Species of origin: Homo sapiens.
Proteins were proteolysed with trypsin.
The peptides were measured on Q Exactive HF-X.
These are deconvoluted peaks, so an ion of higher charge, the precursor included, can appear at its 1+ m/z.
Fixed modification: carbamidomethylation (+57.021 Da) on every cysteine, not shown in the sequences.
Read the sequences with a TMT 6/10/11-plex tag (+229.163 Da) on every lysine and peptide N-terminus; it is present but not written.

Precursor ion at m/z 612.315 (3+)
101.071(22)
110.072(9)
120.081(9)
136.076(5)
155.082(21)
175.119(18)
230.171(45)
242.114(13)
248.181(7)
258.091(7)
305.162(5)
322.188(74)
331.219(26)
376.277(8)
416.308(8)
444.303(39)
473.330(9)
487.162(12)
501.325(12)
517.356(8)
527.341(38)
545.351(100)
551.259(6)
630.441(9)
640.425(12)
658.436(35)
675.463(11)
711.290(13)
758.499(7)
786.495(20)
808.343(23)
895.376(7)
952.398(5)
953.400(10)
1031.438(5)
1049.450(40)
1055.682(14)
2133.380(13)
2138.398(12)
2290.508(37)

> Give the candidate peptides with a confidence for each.
TITLQPGSPCNDFR
ID confidence: firm, 99%
Other candidates: none close

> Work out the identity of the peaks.
  175.119 y1
  322.188 y2
  551.259 y4
  711.290 y5
  808.343 y6
  895.376 y7
  952.398 y8
  1049.450 y9
  331.219 b1
  444.303 b2
  545.351 b3
  658.436 b4
  786.495 b5
  305.162 y2-NH3
  1031.438 y9-H2O
  527.341 b3-H2O
  640.425 b4-H2O
  416.308 a2
  517.356 a3
  630.441 a4
  758.499 a5
  155.082 internal-PG
  242.114 internal-PGS
  258.091 internal-PC
  487.162 internal-PCND
  101.071 imm(Q)
  120.081 imm(F)
  230.171 tag ion